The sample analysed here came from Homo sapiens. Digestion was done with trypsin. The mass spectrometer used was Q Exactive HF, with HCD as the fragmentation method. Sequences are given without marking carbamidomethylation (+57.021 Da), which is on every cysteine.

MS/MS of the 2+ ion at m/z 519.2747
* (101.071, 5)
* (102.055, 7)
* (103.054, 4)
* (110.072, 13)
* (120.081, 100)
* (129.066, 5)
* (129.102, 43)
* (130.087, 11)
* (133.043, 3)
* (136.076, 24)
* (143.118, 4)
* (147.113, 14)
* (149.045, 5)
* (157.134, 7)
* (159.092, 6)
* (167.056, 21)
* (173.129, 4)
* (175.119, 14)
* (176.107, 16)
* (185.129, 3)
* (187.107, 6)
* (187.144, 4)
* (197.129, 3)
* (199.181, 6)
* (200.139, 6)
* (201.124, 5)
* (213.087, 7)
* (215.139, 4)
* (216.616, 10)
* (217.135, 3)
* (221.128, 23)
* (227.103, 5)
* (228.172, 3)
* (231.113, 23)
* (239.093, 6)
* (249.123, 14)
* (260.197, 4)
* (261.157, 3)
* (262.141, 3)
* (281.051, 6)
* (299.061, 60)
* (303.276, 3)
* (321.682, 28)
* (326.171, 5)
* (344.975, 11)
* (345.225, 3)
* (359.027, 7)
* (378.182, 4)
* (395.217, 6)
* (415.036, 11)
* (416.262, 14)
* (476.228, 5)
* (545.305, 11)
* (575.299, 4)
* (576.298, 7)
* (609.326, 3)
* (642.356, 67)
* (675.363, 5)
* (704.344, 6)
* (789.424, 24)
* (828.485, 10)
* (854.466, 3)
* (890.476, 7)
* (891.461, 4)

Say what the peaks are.
101.071	int. AG-CO
102.055	imm. E
120.081	imm. F
129.066	int. AG
175.119	y1
221.128	a2
227.103	int. PE
231.113	b2-H2O
249.123	b2
321.682	y6²⁺
345.225	y3
378.182	b3-H2O
395.217	y7²⁺
416.262	y4
545.305	y5
642.356	y6
789.424	y7
890.476	y8

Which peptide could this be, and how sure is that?
FTFPEAGLR [0.99]

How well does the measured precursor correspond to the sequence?
The deviation from the calculated m/z of 519.2744 is +0.6 ppm.

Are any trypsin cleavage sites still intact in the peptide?
Count: 0.